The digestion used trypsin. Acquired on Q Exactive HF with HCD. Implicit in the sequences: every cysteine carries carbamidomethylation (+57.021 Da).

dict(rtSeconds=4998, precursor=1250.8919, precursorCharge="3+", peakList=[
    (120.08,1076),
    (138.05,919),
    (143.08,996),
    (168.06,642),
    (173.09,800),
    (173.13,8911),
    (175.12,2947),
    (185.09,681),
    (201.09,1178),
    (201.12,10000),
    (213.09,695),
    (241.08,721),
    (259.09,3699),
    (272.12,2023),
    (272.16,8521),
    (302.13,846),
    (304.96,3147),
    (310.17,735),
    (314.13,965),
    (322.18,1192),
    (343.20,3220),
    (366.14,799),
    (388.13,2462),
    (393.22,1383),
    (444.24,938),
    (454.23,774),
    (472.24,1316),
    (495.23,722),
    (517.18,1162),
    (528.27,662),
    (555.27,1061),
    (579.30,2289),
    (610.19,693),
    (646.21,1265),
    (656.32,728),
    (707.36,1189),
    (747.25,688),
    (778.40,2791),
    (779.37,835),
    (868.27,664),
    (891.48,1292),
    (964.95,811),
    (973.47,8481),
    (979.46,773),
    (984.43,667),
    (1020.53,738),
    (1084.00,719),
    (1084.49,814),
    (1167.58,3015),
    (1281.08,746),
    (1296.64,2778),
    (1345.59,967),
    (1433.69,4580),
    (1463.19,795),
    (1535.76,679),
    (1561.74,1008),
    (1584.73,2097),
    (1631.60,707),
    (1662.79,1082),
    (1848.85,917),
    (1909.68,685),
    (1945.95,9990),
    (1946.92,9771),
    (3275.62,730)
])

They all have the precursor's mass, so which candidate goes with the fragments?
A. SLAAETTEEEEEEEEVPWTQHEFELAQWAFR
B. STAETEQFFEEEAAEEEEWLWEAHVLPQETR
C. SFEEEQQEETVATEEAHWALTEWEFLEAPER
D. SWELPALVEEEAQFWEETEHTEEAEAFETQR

A fits best. The counts of b and y ions that match are 22 for A, 1 for B, 1 for C and 1 for D.

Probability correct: 99%
Labelled peaks: 120.08 [Imm-F] | 143.08 [internal-AA] | 173.09 [internal-AE-28] | 173.13 [a2] | 175.12 [y1] | 201.09 [internal-AE] | 201.12 [b2] | 241.08 [internal-EE-18] | 259.09 [internal-EE] | 272.12 [internal-AAE] | 272.16 [b3] | 302.13 [internal-AET] | 322.18 [y2] | 343.20 [b4] | 388.13 [internal-EEE] | 393.22 [y3] | 444.24 [a5] | 454.23 [b5-18] | 472.24 [b5] | 517.18 [internal-EEEE] | 555.27 [b6-18] | 579.30 [y4] | 656.32 [b7-18] | 707.36 [y5] | 778.40 [y6] | 891.48 [y7] | 964.95 [y15-17^2] | 973.47 [y15^2] | 1020.53 [y8] | 1167.58 [y9] | 1281.08 [y20^2] | 1296.64 [y10] | 1345.59 [y21^2] | 1433.69 [y11] | 1561.74 [y12] | 1662.79 [y13] | 1848.85 [y14] | 1945.95 [y15]